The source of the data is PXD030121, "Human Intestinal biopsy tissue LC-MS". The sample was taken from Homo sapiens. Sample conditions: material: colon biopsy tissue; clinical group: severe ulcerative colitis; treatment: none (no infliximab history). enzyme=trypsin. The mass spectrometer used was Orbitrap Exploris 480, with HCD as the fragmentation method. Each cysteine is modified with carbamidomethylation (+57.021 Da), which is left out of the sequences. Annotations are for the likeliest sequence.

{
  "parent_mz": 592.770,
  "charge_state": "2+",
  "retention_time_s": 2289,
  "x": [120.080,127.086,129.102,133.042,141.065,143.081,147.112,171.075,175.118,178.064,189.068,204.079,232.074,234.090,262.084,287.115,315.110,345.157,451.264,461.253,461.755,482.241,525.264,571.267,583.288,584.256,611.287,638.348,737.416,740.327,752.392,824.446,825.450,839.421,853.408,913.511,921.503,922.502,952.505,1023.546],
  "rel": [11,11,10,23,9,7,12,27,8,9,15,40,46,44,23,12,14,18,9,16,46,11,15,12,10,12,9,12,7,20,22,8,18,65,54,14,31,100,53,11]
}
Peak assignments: Imm-F 120.080, y1-H2O 129.102, a1 133.042, y1 147.112, b2-NH3 315.110, y4 482.241, precursor-NH3 2+ 584.256, y5 611.287, y6 740.327, y7 853.408
Best match: CK(carb)LEEMGFK
Estimated confidence: probable, 90%
Modified residues: carbamylation on K2; Calculated monoisotopic mass: 1183.5366 Da; Cleavages seen: 5 of 8; Stretches of unproven order: C1-K2, M6-F8